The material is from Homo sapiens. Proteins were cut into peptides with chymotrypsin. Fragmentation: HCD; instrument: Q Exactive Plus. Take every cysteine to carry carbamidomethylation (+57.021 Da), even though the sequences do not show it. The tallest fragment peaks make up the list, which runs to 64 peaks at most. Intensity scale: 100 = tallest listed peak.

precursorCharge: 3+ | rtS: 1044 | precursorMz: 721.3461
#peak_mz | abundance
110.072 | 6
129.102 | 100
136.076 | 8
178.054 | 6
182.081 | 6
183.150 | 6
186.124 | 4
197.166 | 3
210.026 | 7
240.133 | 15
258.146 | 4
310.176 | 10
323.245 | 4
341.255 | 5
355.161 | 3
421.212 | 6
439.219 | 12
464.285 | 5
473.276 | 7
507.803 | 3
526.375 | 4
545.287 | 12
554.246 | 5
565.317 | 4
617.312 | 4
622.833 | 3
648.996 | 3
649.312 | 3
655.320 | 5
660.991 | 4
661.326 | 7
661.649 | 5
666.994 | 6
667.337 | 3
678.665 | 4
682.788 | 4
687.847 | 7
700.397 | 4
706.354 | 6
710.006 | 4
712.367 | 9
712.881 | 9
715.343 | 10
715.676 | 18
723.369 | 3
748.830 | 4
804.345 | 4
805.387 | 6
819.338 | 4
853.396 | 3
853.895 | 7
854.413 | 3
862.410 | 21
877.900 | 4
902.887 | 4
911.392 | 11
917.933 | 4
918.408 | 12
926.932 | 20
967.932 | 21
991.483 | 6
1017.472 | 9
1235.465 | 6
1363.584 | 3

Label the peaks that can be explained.
mz,ion
182.081,y1 +Y
310.176,y2 +K
439.219,y3 +E
554.246,y4 +D
804.345,y6 +SY
1235.465,y10
1363.584,y11 +K
911.392,y16 2+
967.932,y17 2+ +I
1017.472,y18 2+ +V
341.255,b3 +KVI
526.375,b5 +GK
464.285,b9 2+
507.803,b10 2+ +S
565.317,b11 2+ +D
622.833,b12 2+ +D
723.369,b14 2+ +NS
862.410,b16 2+ +YD
926.932,b17 2+ +E
421.212,y3-H2O
902.887,y16-NH3 2+
323.245,b3-H2O
853.396,b16-H2O 2+
853.895,b16-NH3 2+
917.933,b17-H2O 2+
918.408,b17-NH3 2+
715.343,precursor-H2O 3+
715.676,precursor-NH3 3+
186.124,int(GK)
240.133,int(EK-H2O)
258.146,int(EK)
136.076,immonium Y

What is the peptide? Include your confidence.
KVIGKGSEKSDDNSYDEKY
Estimated confidence: high

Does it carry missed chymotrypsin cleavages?
1 altogether: after Y15.

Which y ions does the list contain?
y1, y2, y3, y4, y6, y10, y11, y16, y17 and y18.

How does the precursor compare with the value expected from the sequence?
That is an error of -0.5 ppm, since the calculated m/z is 721.3464.

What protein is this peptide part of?
Serine--tRNA ligase, cytoplasmic (SARS1, P49591), residues 249 to 267.